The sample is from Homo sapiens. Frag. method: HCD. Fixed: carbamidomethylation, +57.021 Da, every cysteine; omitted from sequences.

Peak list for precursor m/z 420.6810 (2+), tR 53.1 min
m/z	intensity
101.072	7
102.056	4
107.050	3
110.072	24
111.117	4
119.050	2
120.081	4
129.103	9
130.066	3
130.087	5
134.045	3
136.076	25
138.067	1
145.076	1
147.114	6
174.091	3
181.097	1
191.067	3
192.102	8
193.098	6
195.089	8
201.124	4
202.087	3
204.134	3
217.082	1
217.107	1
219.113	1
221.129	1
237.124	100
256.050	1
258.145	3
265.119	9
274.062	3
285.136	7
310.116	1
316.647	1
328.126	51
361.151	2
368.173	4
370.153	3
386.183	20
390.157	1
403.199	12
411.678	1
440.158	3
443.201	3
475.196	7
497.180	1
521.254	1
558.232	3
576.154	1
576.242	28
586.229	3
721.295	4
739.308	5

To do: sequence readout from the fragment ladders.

Since the precursor at m/z 420.6810 has charge 2+, its neutral mass is 839.347 Da.

y-ion series, C-terminus onward, starting at 19.018 (water plus a proton):
y1 134.045: +115.027 = D
y2 191.067: +57.022 = G
y3 328.126: +137.059 = H
y4 475.196: +147.070 = F
y5 576.242: +101.046 = T
y6 739.308: +163.066 = Y
Step from the last y ion to MH+: 101.05 = T

The peptide comes out as TYTFHGD, calculated mass 839.345 Da.

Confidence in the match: 0.99
Peak identities:
| m/z | ion |
|---|---|
| 110.07 | immonium H |
| 120.08 | immonium F |
| 134.05 | y1 |
| 136.08 | immonium Y |
| 191.07 | y2 |
| 195.09 | internal HG |
| 237.12 | a2 |
| 265.12 | b2 |
| 285.14 | internal FH |
| 310.12 | y3-H2O |
| 316.65 | b5-H2O++ |
| 328.13 | y3 |
| 361.15 | y6-H2O++ |
| 368.17 | internal TFH-H2O |
| 370.15 | y6++ |
| 386.18 | internal TFH |
| 411.68 | precursor-H2O++ |
| 443.20 | internal TFHG |
| 475.20 | y4 |
| 558.23 | y5-H2O |
| 576.24 | y5 |
| 721.30 | y6-H2O |
| 739.31 | y6 |